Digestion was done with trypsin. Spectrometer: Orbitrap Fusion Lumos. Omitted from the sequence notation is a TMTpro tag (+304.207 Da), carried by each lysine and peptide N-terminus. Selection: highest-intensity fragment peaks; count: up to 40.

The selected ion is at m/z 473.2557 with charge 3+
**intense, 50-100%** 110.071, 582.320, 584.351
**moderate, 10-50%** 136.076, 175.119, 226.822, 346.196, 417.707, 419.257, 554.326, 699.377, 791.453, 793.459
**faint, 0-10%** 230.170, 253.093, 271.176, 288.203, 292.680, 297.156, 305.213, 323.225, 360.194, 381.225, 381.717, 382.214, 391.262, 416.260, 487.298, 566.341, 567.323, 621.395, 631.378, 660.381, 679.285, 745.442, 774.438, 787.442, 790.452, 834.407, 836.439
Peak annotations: y_1+ +R = 175.119, y_2+ +L = 288.203, y_3+ +Q = 416.260, y_4+ +A = 487.298, y_5+ +P = 584.351, y_5++ = 292.680, y_6+ +D = 699.377, y_7+ +H = 836.439, b_1+ +N = 419.257, b_2+ +Y = 582.320, b_3++ +H = 360.194, b_4+ +D = 834.407, b_4++ = 417.707, y_2-NH3+ = 271.176, y_5-NH3+ = 567.323, a_1+ = 391.262, a_2+ = 554.326, int. HD = 253.093, int. PAQ = 297.156, imm. H = 110.071, imm. Y = 136.076, cleaved tag = 305.213
First choice: NYHDPAQLR, 99%
Elemental formula: C56[13C]7H97N17[15N]2O18
Precursor error: +1.3 ppm
Share of listed intensity explained: 81%
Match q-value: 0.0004
Stretches of unproven order: none